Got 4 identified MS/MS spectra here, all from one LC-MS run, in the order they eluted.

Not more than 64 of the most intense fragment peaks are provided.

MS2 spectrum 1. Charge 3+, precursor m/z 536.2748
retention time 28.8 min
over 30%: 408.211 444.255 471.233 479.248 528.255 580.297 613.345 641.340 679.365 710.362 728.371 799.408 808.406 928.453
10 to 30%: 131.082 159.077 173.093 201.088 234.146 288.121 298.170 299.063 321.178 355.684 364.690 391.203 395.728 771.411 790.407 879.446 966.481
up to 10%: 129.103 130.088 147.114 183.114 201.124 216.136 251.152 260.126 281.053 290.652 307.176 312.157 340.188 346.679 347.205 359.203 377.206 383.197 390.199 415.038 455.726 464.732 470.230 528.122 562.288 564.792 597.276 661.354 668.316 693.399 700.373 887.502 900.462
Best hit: RQADGISAEVTASSSK
Conf.: high
Matched intensity: 81%; Bond coverage: 12 of 15
Annotation: 129.103 y1-H2O+, 130.088 y1-NH3+, 131.082 internal SA-CO, 147.114 y1+, 159.077 internal SA, 173.093 internal TA, 183.114 internal IS-H2O, 201.088 internal AE, 201.124 internal IS, 216.136 y2-H2O+, 234.146 y2+, 260.126 internal TAS, 288.121 internal SAE, 290.652 y6++, 321.178 y3+, 340.188 y7++, 355.684 b7-H2O++, 364.690 b7++, 390.199 y4-H2O+, 391.203 b8-H2O++, 408.211 y4+, 455.726 b9-H2O++, 464.732 b9++, 471.233 b4+, 479.248 y5+, 528.255 b5+, 562.288 y6-H2O+, 564.792 b11++, 580.297 y6+, 613.345 a6+, 641.340 b6+, 661.354 y7-H2O+, 679.365 y7+, 700.373 a7+, 710.362 b7-H2O+, 728.371 b7+, 771.411 a8+, 799.408 b8+, 808.406 y8+, 879.446 y9+, 900.462 a9+, 928.453 b9+, 966.481 y10+

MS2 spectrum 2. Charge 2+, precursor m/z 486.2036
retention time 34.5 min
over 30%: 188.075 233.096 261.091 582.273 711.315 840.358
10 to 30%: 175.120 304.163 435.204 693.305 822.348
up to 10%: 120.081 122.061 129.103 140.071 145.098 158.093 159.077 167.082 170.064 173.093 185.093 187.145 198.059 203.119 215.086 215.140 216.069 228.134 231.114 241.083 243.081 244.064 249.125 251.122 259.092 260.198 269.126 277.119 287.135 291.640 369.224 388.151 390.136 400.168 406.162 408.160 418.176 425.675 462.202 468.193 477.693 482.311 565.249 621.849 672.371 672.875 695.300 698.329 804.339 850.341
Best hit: MEEFMER
Conf.: high
Matched intensity: 79%; Bond coverage: 6 of 6
Annotation: 120.081 imm(F), 158.093 y1-NH3+, 175.120 y1+, 233.096 a2+, 241.083 internal EE-H2O, 243.081 b2-H2O+, 249.125 internal EF-CO, 259.092 internal EE, 261.091 b2+, 277.119 internal EF, 287.135 y2-NH3+, 291.640 y4++, 304.163 y2+, 388.151 internal EEF-H2O, 390.136 b3+, 406.162 internal EEF, 408.160 internal EFM, 418.176 y3-NH3+, 435.204 y3+, 477.693 precursor-NH3++, 565.249 y4-NH3+, 582.273 y4+, 693.305 y5-H2O+, 711.315 y5+, 822.348 y6-H2O+, 840.358 y6+

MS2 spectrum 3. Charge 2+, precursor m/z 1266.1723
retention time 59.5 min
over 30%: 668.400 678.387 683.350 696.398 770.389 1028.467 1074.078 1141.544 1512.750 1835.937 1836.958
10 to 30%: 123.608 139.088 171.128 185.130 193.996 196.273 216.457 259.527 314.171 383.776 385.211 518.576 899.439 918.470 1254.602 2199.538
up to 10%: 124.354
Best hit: LAEAPTLPLIEELLEESPGEQPR
Conf.: fairly high
Matched intensity: 68%; Bond coverage: 10 of 22
Annotation: 185.130 b2+, 314.171 b3+, 385.211 b4+, 668.400 a7+, 678.387 b7-H2O+, 683.350 y6+, 696.398 b7+, 770.389 y7+, 899.439 y8+, 918.470 y16++, 1028.467 y9+, 1074.078 y19++, 1141.544 y10+, 1512.750 y13+, 1835.937 y16+

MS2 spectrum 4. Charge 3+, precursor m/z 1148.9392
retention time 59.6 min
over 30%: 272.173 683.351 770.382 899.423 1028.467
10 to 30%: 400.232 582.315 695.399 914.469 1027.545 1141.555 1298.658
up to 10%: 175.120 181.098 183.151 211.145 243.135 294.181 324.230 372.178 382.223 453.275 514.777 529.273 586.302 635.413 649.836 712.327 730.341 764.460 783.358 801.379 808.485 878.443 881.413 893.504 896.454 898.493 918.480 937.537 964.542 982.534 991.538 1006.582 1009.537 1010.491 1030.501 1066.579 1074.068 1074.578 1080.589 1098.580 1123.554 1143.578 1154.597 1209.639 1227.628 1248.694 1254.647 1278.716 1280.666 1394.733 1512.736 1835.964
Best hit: AEGGQSSIALLAEAPTLPLIEELLEESPGEQPR
Conf.: high
Matched intensity: 88%; Bond coverage: 20 of 32
Annotation: 175.120 y1+, 183.151 internal LP-CO, 211.145 internal LP, 243.135 internal IE, 272.173 y2+, 324.230 internal LPL, 372.178 internal IEE, 382.223 y3-H2O+, 400.232 y3+, 453.275 internal PLIE, 529.273 y4+, 582.315 internal PLIEE, 586.302 y5+, 635.413 internal PTLPLI, 683.351 y6+, 695.399 internal PLIEEL, 712.327 b8-H2O+, 730.341 b8+, 770.382 y7+, 783.358 b9-H2O+, 801.379 b9+, 881.413 y8-H2O+, 896.454 b10-H2O+, 899.423 y8+, 914.469 b10+, 918.480 y16++, 1009.537 b11-H2O+, 1027.545 b11+, 1028.467 y9+, 1074.068 y19++, 1074.578 y19++ M+1, 1080.589 b12-H2O+, 1098.580 b12+, 1123.554 y10-H2O+, 1141.555 y10+, 1209.639 y22++, 1227.628 b13+, 1254.647 y11+, 1280.666 b14-H2O+, 1298.658 b14+, 1512.736 y13+, 1835.964 y16+

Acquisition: The sample material stems from Homo sapiens. These are HCD spectra.